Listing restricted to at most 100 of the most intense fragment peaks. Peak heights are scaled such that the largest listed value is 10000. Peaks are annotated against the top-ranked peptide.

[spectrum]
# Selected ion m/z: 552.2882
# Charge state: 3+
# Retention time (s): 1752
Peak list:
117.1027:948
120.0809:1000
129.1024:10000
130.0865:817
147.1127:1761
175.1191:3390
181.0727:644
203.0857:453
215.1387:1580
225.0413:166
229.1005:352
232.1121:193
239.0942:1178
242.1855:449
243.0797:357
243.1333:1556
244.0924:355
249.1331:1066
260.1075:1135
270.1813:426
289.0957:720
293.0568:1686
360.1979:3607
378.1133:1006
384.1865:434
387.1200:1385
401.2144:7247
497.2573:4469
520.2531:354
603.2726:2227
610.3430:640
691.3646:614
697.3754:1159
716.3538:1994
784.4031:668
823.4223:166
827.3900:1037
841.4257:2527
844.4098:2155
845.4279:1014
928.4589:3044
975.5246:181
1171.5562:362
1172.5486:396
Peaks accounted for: [(175.1191, "y1"), (242.1855, "b2"), (249.1331, "y4^2"), (360.1979, "y3"), (384.1865, "y7-NH3^2"), (497.2573, "y4"), (520.2531, "y10-NH3^2"), (610.3430, "y5"), (697.3754, "y6"), (784.4031, "y7"), (823.4223, "y8-H2O"), (841.4257, "y8"), (928.4589, "y9"), (1171.5562, "y11")]
ID: LKLEDQSGSSIHGQR
Match confidence: 98%
PTMs: none; Molecular formula: C68H115N23O25; Share of listed intensity explained: 33%; Bonds covered: 10 of 14; Neutral mass: 1653.843 Da; Stretches of unproven order: L1-K2, L3-E4, D5-Q6, G13-Q14

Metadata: The sample comes from Arabidopsis thaliana. The sample: strain: Col-0; material: roots; treatment: naphthyl acetic acid; dose: 5 µM; time: 3 days after treatment (17 days growth); medium: 0.3x Murashige and Skoog, 1% sucrose, liquid; extract: anti-GFP co-immunoprecipitation of crosslinked microsomes. The digestion used trypsin. The instrument was Q Exactive.